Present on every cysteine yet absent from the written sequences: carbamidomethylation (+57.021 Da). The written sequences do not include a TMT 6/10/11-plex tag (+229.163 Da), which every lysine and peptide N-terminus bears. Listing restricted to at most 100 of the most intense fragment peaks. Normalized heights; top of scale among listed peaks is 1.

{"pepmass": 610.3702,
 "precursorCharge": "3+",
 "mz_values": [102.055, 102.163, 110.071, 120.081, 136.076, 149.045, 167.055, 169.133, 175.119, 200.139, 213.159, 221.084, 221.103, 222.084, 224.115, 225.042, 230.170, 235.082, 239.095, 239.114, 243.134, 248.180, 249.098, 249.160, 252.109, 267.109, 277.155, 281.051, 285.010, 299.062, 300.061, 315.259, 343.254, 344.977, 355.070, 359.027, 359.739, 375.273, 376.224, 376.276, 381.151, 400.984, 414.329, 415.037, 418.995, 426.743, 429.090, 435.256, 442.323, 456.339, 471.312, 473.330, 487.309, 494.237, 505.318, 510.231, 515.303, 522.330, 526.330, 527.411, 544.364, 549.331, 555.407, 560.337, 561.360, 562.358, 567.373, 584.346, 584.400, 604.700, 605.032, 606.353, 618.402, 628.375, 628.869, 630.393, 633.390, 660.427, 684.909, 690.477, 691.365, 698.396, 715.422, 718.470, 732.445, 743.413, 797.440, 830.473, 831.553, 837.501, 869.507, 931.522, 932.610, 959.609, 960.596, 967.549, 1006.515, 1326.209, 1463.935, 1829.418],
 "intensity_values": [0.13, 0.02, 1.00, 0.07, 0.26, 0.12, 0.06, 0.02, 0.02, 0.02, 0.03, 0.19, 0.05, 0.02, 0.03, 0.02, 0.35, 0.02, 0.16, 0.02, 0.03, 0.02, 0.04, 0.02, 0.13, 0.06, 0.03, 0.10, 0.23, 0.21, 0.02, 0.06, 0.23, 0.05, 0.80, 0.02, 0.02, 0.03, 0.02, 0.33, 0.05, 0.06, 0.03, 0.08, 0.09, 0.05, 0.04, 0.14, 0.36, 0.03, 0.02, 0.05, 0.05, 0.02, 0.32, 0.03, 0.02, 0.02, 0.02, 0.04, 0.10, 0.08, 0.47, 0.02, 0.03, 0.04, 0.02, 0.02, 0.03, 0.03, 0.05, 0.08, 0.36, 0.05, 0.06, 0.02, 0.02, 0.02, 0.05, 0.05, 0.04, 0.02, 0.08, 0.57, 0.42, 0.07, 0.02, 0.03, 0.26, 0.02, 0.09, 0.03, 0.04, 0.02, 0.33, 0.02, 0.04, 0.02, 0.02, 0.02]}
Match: LVIYLEHNLEK
Probability: 0.99
Calculated monoisotopic mass: 1828.0864 Da | Backbone bonds with an ion: 10 of 10 | From protein: Prosaposin (Psap, P10960) | Neutral mass: 1828.089 Da
What each peak is:
102.055	imm. E
110.071	imm. H
136.076	imm. Y
213.159	VI internal
224.115	HN-CO internal
230.170	tag ion
239.114	EH-CO internal
243.134	LE internal
249.098	EH-H2O internal
249.160	IY-CO internal
252.109	HN internal
267.109	EH internal
277.155	IY internal
315.259	a1
343.254	b1
376.224	VIY internal
376.276	y1
381.151	EHN internal
414.329	a2
426.743	y5-NH3 2+
435.256	y5 2+
442.323	b2
487.309	y2-H2O
494.237	LEHN internal
505.318	y2
527.411	a3
549.331	b7 2+
555.407	b3
604.700	p-NH3 3+
605.032	p-NH3 3+ isotope
606.353	b8 2+
618.402	y3
690.477	a4
715.422	y4-NH3
718.470	b4
732.445	y4
831.553	b5
869.507	y5
960.596	b6

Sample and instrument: The sample originates from Rattus norvegicus. The sample: strain: INS-1E; material: cell lysate; medium: Krebs-Ringer bicarbonate HEPES buffer; multiplexed conditions: high glucose 16.7 mM and low glucose 2.5 mM at 5, 30 and 60 min. Enzyme used for proteolysis: trypsin. The experiment used LTQ Orbitrap Elite as its mass spectrometer.